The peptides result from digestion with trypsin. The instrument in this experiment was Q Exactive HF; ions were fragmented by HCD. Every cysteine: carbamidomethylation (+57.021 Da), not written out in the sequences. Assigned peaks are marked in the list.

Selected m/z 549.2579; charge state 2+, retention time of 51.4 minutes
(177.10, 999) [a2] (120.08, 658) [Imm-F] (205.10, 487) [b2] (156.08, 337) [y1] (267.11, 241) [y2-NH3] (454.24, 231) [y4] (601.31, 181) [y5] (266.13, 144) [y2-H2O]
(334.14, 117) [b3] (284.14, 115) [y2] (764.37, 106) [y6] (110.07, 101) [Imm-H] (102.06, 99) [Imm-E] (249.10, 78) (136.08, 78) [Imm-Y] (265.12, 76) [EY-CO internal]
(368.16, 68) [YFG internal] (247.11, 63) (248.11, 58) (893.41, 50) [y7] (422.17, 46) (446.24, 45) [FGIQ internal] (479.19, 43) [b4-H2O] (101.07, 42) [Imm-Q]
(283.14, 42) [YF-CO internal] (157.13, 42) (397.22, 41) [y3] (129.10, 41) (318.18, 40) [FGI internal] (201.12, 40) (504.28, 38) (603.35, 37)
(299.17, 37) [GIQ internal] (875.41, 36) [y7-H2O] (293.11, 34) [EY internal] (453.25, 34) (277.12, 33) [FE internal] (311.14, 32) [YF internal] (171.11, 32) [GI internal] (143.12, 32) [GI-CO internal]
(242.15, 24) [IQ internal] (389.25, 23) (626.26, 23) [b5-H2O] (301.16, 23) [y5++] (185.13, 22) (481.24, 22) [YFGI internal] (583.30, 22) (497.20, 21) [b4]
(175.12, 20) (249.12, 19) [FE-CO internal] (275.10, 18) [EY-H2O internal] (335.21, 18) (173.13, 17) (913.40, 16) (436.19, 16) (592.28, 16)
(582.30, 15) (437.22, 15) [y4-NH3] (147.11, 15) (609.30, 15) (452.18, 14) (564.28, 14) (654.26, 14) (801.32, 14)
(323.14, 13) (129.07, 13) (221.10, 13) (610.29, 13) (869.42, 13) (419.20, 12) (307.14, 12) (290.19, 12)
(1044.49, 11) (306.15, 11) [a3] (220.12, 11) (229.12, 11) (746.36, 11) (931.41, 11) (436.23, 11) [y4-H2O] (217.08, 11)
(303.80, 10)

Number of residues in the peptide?
9 residues in total.

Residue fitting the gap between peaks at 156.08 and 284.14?
A gap of 128.06 fits glutamine (Q), residue mass 128.06.

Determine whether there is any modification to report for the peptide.
No modifications to list.

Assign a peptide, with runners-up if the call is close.
GFEYFGIQH, 99%

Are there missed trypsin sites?
Zero missed sites.

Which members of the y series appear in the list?
y1, y2, y3, y4, y5, y6 and y7.

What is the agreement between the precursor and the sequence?
The calculated m/z equals 549.2562; accordingly, the error equals +3.1 ppm.

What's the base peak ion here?
The ion at m/z 177.10 is a2, corresponding to the first 2 residues (GF), charge 1+, minus CO.